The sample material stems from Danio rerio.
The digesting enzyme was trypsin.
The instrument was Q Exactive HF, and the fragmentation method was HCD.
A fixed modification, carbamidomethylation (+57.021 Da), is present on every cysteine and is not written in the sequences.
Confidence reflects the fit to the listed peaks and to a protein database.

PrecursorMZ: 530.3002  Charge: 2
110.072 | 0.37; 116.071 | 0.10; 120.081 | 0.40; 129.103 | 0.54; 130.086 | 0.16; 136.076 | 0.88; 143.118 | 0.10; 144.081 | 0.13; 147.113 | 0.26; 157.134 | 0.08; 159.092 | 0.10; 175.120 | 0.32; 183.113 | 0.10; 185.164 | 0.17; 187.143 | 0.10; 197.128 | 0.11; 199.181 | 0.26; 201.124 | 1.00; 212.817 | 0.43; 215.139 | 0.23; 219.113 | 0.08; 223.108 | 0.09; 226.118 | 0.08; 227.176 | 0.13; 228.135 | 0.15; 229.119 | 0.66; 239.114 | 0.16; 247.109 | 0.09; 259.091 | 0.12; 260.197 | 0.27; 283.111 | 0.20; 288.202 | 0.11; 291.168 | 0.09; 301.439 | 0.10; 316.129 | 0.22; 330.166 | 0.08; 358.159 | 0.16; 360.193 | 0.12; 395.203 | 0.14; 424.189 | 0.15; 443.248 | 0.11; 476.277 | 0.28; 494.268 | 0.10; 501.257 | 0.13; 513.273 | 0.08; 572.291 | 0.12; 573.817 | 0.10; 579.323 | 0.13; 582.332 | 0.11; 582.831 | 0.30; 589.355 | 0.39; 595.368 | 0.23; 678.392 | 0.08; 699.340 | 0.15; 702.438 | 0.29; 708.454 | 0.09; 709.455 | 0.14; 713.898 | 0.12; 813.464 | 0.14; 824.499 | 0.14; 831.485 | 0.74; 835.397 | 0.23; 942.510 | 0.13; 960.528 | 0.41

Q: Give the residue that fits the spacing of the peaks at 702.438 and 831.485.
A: The separation is 129.047, consistent with glutamate (E) at residue mass 129.043.

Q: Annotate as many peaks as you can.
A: 129.103 y1-H2O | 130.086 y1-NH3 | 147.113 y1 | 201.124 a2 | 229.119 b2 | 260.197 y2 | 330.166 a3 | 358.159 b3 | 443.248 int. EILS | 476.277 y4 | 589.355 y5 | 702.438 y6 | 813.464 y7-H2O | 831.485 y7 | 942.510 y8-H2O | 960.528 y8

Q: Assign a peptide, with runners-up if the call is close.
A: VEEILSELK, 99%